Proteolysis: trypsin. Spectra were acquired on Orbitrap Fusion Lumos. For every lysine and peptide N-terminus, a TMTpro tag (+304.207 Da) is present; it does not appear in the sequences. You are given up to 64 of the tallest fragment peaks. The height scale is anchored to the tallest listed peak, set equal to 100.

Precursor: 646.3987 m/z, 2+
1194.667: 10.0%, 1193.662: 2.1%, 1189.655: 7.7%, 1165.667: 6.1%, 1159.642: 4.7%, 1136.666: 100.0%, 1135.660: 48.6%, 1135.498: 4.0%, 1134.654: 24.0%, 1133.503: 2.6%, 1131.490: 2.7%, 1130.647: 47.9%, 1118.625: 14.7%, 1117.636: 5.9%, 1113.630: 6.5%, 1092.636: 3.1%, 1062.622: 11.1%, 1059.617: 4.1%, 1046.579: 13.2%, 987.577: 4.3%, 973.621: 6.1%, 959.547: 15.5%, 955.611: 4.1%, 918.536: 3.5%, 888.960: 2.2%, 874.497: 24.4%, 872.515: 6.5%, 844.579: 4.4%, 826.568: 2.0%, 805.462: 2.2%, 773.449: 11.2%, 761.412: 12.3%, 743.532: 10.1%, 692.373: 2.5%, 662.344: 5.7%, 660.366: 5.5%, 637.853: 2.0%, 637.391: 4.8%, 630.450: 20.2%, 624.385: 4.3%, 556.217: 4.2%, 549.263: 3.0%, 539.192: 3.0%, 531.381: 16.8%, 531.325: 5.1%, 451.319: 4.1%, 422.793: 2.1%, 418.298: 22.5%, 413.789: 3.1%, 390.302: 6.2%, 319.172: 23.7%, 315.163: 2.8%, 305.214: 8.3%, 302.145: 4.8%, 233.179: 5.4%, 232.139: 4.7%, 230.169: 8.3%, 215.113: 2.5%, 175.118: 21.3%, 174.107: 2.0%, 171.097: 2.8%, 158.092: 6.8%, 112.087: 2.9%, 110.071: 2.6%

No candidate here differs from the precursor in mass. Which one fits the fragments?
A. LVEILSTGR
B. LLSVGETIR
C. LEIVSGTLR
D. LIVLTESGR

It is D, LIVLTESGR. Matches (b and y ions) = 4 for A, 5 for B, 3 for C and 13 for D.

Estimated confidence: near certain, 99%
Fragment annotation: 874.497 (y8); 319.172 (y3); 418.298 (b1); 175.118 (y1); 630.450 (b3); 531.381 (b2); 761.412 (y7); 743.532 (b4); 305.214 (tag ion); 158.092 (y1-NH3); 390.302 (a1); 973.621 (b6); 662.344 (y6); 637.391 (parent-H2O++); 302.145 (y3-NH3); 232.139 (y2); 844.579 (b5); 955.611 (b6-H2O); 549.263 (y5); 112.087 (imm(R-NH3)); 215.113 (y2-NH3); 826.568 (b5-H2O)